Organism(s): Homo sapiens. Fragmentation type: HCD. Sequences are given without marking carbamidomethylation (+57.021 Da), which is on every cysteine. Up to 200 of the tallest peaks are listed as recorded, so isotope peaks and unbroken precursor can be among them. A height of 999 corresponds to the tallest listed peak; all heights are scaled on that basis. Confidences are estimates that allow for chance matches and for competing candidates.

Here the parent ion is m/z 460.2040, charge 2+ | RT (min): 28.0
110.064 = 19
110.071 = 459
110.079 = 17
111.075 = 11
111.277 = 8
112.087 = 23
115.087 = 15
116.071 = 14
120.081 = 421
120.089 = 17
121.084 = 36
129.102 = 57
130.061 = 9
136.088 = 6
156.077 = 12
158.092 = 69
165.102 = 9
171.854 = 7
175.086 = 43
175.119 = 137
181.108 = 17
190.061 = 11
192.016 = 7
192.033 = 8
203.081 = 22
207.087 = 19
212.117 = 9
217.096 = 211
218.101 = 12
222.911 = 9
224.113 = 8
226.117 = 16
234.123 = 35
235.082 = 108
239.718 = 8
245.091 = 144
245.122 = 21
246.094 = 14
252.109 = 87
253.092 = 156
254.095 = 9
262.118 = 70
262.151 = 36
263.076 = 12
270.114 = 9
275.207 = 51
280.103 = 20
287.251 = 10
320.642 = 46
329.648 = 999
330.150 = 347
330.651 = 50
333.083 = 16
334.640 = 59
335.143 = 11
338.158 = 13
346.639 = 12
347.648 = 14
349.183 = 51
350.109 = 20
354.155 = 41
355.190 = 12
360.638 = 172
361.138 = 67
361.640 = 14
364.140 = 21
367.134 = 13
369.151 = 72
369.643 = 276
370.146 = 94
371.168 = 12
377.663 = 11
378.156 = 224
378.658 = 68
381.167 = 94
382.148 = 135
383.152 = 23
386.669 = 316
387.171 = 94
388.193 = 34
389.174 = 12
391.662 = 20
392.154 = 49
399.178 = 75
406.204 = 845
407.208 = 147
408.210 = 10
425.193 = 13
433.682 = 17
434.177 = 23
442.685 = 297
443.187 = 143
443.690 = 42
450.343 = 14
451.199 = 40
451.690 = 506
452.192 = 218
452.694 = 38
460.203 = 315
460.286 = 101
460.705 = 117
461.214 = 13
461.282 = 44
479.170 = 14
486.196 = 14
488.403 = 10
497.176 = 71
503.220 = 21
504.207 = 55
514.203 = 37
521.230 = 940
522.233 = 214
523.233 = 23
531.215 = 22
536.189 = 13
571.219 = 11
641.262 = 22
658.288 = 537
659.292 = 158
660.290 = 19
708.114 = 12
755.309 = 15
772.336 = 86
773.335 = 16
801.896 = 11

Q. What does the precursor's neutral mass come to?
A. Evaluating 2 × (m/z − 1.00728) gives 918.393 Da.

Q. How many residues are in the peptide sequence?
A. Peptide length = 8 residues.

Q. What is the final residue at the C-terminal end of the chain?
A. Arginine, symbol R.

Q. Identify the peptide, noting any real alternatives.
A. FNHDGSSR
Chance of being right: 0.99

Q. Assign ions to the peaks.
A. H immonium (110.071) | H immonium 13C (111.075) | R-NH3 immonium (112.087) | F immonium (120.081) | F immonium 13C (121.084) | y1-NH3 (158.092) | y1 (175.119) | internal NH-CO (224.113) | a2 (234.123) | b2-NH3 (245.091) | y2-NH3 (245.122) | b2-NH3 13C (246.094) | internal NH (252.109) | internal HD (253.092) | internal HD 13C (254.095) | b2 (262.118) | y2 (262.151) | y6-H2O++ (320.642) | y6++ (329.648) | y6++ 13C (330.150) | y6++ 13C2 (330.651) | y3 (349.183) | b7-H2O++ (364.140) | internal NHD (367.134) | y7-H2O++ (377.663) | y7-NH3++ (378.156) | y7-NH3++ 13C (378.658) | b3-H2O (381.167) | b3-NH3 (382.148) | b3-NH3 13C (383.152) | y7++ (386.669) | y7++ 13C (387.171) | y4-H2O (388.193) | y4-NH3 (389.174) | b3 (399.178) | y4 (406.204) | y4 13C (407.208) | y4 13C2 (408.210) | precursor-H2O++ (451.199) | precursor-NH3++ (451.690) | precursor-NH3++ 13C (452.192) | precursor-NH3++ 13C2 (452.694) | precursor++ (460.203) | precursor++ 13C (460.705) | b4-NH3 (497.176) | y5-H2O (503.220) | y5-NH3 (504.207) | b4 (514.203) | y5 (521.230) | y5 13C (522.233) | y5 13C2 (523.233) | b5 (571.219) | y6-NH3 (641.262) | y6 (658.288) | y6 13C (659.292) | y6 13C2 (660.290) | y7-NH3 (755.309) | y7 (772.336) | y7 13C (773.335)

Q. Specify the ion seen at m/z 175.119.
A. The ion y1 accounts for m/z 175.119: the last residue (R), charge 1+.

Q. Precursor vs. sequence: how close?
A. m/z calculated: 460.2045. Resulting error: -1.0 ppm.

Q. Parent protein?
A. 182 kDa tankyrase-1-binding protein (TNKS1BP1, Q9C0C2), residues 189 to 196.

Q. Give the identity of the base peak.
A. At m/z 329.648 the ion is y6++, which denotes the last 6 residues (HDGSSR), charge 2+.